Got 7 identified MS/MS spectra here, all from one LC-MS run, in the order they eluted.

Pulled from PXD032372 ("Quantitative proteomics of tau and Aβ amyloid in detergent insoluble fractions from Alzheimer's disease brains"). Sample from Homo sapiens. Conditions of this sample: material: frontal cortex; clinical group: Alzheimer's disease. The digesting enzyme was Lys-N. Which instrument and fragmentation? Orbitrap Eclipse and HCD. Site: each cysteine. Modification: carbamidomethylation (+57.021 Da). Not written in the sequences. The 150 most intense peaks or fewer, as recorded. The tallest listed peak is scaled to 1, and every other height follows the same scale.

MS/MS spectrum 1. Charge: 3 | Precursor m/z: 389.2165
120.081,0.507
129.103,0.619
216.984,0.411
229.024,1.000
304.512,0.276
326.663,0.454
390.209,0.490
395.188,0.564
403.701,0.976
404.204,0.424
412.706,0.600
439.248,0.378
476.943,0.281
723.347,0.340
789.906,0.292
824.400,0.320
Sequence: KEWAHATIIP
Estimated confidence: very likely, 90%
PTMs: none | Elemental formula: C55H84N14O14 | Calculated mass: 1164.6291 Da | Cleavages seen: 3 of 9 | Source protein: Serine/threonine-protein phosphatase 2A 65 kDa regulatory subunit A alpha isoform (PPP2R1A, P30153) | Species: Homo sapiens | Neutral mass: 1164.628 Da
Assignments: 326.663 -> b5²⁺; 403.701 -> b7-H2O²⁺; 404.204 -> b7-H2O²⁺+i; 412.706 -> b7²⁺; 723.347 -> b6; 824.400 -> b7

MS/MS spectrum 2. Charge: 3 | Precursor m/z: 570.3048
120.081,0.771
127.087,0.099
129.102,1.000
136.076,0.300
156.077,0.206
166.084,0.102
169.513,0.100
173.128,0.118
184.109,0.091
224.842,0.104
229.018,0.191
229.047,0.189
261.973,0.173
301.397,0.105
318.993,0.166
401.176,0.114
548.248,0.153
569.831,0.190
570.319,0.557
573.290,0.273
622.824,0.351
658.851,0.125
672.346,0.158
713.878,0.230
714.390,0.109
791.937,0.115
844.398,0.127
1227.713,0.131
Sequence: KKDPDRGYGAGVVTVF
Estimated confidence: very likely, 90%
PTMs: none | Elemental formula: C77H121N21O23 | Calculated mass: 1707.8944 Da | Cleavages seen: 5 of 15 | Source protein: ADP-ribosylhydrolase ARH3 (ADPRS, Q9NX46) | Species: Homo sapiens | Neutral mass: 1707.893 Da
Assignments: 120.081 -> imm. F; 129.102 -> b2²⁺; 136.076 -> imm. Y; 166.084 -> y1; 573.290 -> b11²⁺; 622.824 -> b12²⁺; 672.346 -> b13²⁺; 713.878 -> b14-H2O²⁺

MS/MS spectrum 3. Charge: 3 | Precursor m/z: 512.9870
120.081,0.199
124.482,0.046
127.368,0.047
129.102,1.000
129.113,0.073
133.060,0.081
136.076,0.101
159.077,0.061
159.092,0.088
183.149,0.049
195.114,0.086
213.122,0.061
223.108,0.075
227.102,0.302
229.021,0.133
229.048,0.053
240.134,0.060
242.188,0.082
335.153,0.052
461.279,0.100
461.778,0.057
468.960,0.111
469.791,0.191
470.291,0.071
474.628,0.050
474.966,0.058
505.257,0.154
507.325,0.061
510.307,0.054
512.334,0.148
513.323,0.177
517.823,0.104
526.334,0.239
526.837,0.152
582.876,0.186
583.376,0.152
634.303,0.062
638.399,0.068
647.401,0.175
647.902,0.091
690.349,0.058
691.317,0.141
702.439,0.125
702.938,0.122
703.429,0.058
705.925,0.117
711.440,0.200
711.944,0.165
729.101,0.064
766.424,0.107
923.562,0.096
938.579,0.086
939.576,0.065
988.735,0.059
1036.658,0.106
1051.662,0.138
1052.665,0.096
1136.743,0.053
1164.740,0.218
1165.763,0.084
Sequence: KELLRVAQILKEP
Estimated confidence: very likely, 90%
PTMs: none | Elemental formula: C70H125N19O19 | Calculated mass: 1535.9399 Da | Cleavages seen: 5 of 12 | Source protein: ATP synthase peripheral stalk subunit OSCP, mitochondrial (ATP5PO, P48047) | Species: Homo sapiens | Neutral mass: 1535.939 Da
Assignments: 129.113 -> imm. R; 227.102 -> y2-H2O; 240.134 -> b2-H2O; 461.279 -> b8-NH3²⁺; 461.778 -> b8-NH3²⁺+i; 469.791 -> b8²⁺; 470.291 -> y12³⁺; 517.823 -> b9-NH3²⁺; 526.334 -> b9²⁺; 526.837 -> b9²⁺+i; 582.876 -> b10²⁺; 583.376 -> b10²⁺+i; 702.439 -> b12-H2O²⁺; 702.938 -> b12-H2O²⁺+i; 711.440 -> b12²⁺; 711.944 -> b12²⁺+i; 938.579 -> b8; 939.576 -> b8+i; 1051.662 -> b9; 1052.665 -> b9+i; 1136.743 -> a10; 1164.740 -> b10

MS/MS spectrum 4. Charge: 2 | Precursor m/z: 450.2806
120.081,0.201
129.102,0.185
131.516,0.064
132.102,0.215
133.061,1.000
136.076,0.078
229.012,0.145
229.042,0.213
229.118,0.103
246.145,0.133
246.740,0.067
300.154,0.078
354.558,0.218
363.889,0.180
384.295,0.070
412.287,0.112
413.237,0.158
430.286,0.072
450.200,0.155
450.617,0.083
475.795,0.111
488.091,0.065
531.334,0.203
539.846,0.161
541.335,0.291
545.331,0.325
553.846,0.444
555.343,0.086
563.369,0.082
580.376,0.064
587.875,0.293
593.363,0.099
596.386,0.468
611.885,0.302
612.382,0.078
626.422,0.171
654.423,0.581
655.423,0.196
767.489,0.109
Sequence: KLAVEILN
Estimated confidence: near certain, 98%
PTMs: none | Elemental formula: C41H74N10O12 | Calculated mass: 898.5488 Da | Cleavages seen: 4 of 7 | Source protein: Interferon-induced, double-stranded RNA-activated protein kinase (EIF2AK2, P19525) | Species: Homo sapiens | Neutral mass: 898.547 Da
Assignments: 133.061 -> y1; 229.118 -> y2-NH3; 246.145 -> y2; 300.154 -> internal-AVE; 384.295 -> a4; 412.287 -> b4; 413.237 -> internal-LAVE; 541.335 -> b5; 626.422 -> a6; 654.423 -> b6; 655.423 -> b6+i; 767.489 -> b7

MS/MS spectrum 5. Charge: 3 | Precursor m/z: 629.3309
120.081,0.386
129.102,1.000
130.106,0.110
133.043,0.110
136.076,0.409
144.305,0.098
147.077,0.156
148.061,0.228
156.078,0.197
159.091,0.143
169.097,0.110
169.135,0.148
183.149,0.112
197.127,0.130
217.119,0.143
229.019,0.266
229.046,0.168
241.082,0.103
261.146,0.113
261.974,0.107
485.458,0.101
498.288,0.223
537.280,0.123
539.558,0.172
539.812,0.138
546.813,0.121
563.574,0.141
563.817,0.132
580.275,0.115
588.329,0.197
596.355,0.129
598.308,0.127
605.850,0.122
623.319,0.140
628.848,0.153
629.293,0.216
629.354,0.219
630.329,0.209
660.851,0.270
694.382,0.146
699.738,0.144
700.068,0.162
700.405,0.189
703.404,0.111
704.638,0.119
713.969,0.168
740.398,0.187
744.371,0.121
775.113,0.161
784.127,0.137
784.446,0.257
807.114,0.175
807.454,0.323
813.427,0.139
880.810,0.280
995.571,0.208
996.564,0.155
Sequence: KLKDHM[+15.9949]LIPVSMSELE
Estimated confidence: very likely, 90%
PTMs: oxidation on M6 | Elemental formula: C82H140N20O26S2 | Calculated mass: 1884.9689 Da | Cleavages seen: 5 of 15 | Source protein: N(G),N(G)-dimethylarginine dimethylaminohydrolase 1 (DDAH1, O94760) | Species: Homo sapiens | Neutral mass: 1884.971 Da
Assignments: 148.061 -> y1; 261.146 -> y2; 498.288 -> b8²⁺; 546.813 -> b9²⁺; 596.355 -> b10²⁺; 623.319 -> precursor-H2O³⁺; 740.398 -> b13-NH3²⁺; 813.427 -> b14²⁺; 995.571 -> b8

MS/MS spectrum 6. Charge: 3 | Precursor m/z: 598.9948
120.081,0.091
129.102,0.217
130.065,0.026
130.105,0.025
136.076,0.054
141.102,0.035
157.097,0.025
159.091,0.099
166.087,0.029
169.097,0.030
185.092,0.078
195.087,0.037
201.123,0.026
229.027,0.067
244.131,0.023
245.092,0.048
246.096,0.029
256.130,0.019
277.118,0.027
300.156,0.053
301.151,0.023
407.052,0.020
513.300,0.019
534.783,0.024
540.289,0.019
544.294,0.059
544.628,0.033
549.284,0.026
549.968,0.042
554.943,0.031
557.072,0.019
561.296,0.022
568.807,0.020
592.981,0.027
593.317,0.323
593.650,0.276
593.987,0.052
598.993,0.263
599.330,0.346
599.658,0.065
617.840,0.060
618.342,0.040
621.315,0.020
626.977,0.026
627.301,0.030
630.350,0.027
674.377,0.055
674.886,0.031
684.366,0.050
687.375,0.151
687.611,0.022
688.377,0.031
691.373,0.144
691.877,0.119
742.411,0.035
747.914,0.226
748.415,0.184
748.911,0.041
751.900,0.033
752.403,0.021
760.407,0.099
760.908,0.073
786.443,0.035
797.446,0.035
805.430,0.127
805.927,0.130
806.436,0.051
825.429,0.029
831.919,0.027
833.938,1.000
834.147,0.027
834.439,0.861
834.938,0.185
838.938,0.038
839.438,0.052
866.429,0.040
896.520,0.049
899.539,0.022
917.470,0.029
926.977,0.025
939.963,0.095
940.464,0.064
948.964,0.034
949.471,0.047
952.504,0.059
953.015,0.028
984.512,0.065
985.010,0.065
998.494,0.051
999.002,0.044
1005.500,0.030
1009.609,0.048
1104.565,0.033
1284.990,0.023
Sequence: KGDIFLVRGGMRAVEF
Estimated confidence: near certain, 99%
PTMs: none | Elemental formula: C81H131N23O21S | Calculated mass: 1793.9611 Da | Cleavages seen: 7 of 15 | Source protein: Transitional endoplasmic reticulum ATPase (VCP, P55072) | Species: Homo sapiens | Neutral mass: 1793.963 Da
Assignments: 120.081 -> imm. F; 166.087 -> y1; 169.097 -> b2-NH3; 277.118 -> y2-H2O; 300.156 -> internal-AVE; 301.151 -> b3; 513.300 -> b10-H2O²⁺; 561.296 -> b5; 593.317 -> precursor-NH3³⁺; 593.650 -> precursor-NH3³⁺+i; 593.987 -> precursor-NH3³⁺+2i; 598.993 -> precursor³⁺; 599.330 -> precursor³⁺+i; 617.840 -> y11²⁺; 618.342 -> y11²⁺+i; 691.373 -> y12²⁺; 691.877 -> y12²⁺+i; 742.411 -> b14-NH3²⁺; 747.914 -> y13²⁺; 748.415 -> y13²⁺+i; 748.911 -> y13²⁺+2i; 805.430 -> y14²⁺; 805.927 -> y14²⁺+i; 825.429 -> y15-NH3²⁺; 833.938 -> y15²⁺; 834.439 -> y15²⁺+i; 834.938 -> y15²⁺+2i; 866.429 -> y8; 1005.500 -> y9-NH3; 1104.565 -> y10-NH3
Further peaks fit a co-eluting peptide: KGQIQEIVLVGGSTRIP, 3+, precursor 599.02. Ions: 684.366 -> b6; 687.375 -> y7; 786.443 -> y8; 797.446 -> b7; 896.520 -> b8; 1009.609 -> b9

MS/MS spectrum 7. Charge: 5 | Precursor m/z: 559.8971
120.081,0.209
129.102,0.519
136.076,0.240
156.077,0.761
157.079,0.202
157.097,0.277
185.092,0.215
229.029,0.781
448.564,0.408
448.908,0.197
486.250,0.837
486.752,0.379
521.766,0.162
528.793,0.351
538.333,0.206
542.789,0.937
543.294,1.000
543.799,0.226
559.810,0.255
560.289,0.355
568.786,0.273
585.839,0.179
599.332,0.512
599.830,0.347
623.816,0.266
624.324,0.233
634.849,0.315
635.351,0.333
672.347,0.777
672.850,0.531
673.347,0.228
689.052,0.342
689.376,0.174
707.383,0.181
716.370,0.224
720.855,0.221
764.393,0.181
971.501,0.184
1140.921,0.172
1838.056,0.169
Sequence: KDQRNTLDLIAPSPADAQHWVLGLH
Estimated confidence: very likely, 90%
PTMs: none | Elemental formula: C124H195N37O37 | Calculated mass: 2794.4515 Da | Cleavages seen: 8 of 24 | Source protein: 1-phosphatidylinositol 4,5-bisphosphate phosphodiesterase delta-1 (PLCD1, P51178) | Species: Homo sapiens | Neutral mass: 2794.449 Da
Assignments: 156.077 -> y1; 157.079 -> y1+i; 157.097 -> internal-PS-CO; 185.092 -> internal-PS; 448.564 -> y12³⁺; 486.250 -> b8²⁺; 486.752 -> b8²⁺+i; 538.333 -> y5; 542.789 -> b9²⁺; 543.294 -> b9²⁺+i; 543.799 -> b9²⁺+2i; 599.332 -> b10²⁺; 599.830 -> b10²⁺+i; 623.816 -> y11²⁺; 634.849 -> b11²⁺; 635.351 -> b11²⁺+i; 672.347 -> y12²⁺; 672.850 -> y12²⁺+i; 673.347 -> y12²⁺+2i; 764.393 -> y14²⁺; 971.501 -> b8